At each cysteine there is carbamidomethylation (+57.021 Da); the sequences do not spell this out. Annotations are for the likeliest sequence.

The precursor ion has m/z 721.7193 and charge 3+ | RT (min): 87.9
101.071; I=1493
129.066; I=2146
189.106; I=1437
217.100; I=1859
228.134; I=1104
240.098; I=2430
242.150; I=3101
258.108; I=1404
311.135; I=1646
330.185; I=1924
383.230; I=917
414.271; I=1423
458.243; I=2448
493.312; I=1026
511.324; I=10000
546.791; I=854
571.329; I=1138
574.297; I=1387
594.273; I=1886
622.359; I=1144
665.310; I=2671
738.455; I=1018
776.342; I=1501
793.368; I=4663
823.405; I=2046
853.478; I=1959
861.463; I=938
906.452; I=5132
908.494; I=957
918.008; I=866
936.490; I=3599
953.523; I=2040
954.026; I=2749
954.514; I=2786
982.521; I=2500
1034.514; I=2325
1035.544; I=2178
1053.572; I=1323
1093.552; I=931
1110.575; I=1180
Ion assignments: 511.324 y5, 936.490 b9-18, 242.150 int AGI, 954.026 y18^2 iso1, 982.521 y9, 240.098 b2-18, 129.066 int AG, 823.405 b8-18, 953.523 y18^2, 853.478 y8, 311.135 b3-18, 101.071 imm Q, 414.271 y4, 258.108 b2, 1053.572 b10, 1110.575 y10, 622.359 y6-17, 228.134 int VQ, 738.455 y7, 861.463 y16^2, 1093.552 y10-17, 918.008 y17^2, 546.791 y10-18^2
Top candidate: EQAIN[+0.9840]RAGIVQEDVQPPGLK
Est. probability: 99%
Formula: C93H155N27O32 | Calculated mass: 2162.1331 Da | Cleavages seen: 9 of 19 | From protein: Small integral membrane protein 20 (SMIM20, Q8N5G0) | Organism: Homo sapiens | Measured neutral mass: 2162.136 Da

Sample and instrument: Sample from Homo sapiens. Proteins were digested with trypsin. Spectra were acquired by HCD fragmentation.